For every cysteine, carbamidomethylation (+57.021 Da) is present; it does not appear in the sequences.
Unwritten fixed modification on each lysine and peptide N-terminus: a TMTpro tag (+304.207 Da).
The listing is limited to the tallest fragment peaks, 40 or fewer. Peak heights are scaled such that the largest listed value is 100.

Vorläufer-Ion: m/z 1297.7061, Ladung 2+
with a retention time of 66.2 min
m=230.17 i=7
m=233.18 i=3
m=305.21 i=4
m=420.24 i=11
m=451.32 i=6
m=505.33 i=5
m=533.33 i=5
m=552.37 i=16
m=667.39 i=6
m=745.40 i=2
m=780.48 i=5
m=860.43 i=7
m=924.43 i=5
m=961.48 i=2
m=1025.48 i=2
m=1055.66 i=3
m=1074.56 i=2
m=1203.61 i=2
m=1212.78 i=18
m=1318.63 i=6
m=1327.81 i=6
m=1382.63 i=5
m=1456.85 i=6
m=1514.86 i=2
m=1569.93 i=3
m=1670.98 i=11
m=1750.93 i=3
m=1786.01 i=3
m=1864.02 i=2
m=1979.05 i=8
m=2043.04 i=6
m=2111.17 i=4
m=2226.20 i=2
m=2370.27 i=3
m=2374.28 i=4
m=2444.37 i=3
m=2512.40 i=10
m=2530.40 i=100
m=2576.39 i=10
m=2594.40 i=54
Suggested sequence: DIM(ox)EDTIEDKLDTK, almost certain, 99%
Modifications: oxidation on M3; Elemental formula: C93[13C]21H191N19[15N]6O39S; Monoisotopic mass: 2593.3978 Da; Mass error: -0.1 ppm; Explained intensity: 59%; Bond coverage: 12 of 13; Protein's organism: Rattus norvegicus; Measured neutral mass: 2593.398 Da
Matched peaks: 451.32 y_1+ | 552.37 y_2+ | 667.39 y_3+ | 780.48 y_4+ | 1212.78 y_5+ | 1327.81 y_6+ | 1456.85 y_7+ | 1569.93 y_8+ | 1670.98 y_9+ | 1786.01 y_10+ | 420.24 b_1+ | 533.33 b_2+ | 924.43 b_5+ | 1025.48 b_6+ | 1382.63 b_9+ | 2043.04 b_12+ | 2111.17 y_13-CH4SO+ | 745.40 b_4-CH4SO+ | 860.43 b_5-CH4SO+ | 961.48 b_6-CH4SO+ | 1074.56 b_7-CH4SO+ | 1203.61 b_8-CH4SO+ | 1318.63 b_9-CH4SO+ | 1750.93 b_10-CH4SO+ | 1864.02 b_11-CH4SO+ | 1979.05 b_12-CH4SO+ | 505.33 a_2+ | 2594.40 precursor+ | 305.21 cleaved tag

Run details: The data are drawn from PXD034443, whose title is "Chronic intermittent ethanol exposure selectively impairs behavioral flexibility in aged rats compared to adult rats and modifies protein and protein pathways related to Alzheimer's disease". Organism(s): Rattus norvegicus. Peptides were produced with trypsin as the protease. Instrument = Q Exactive HF.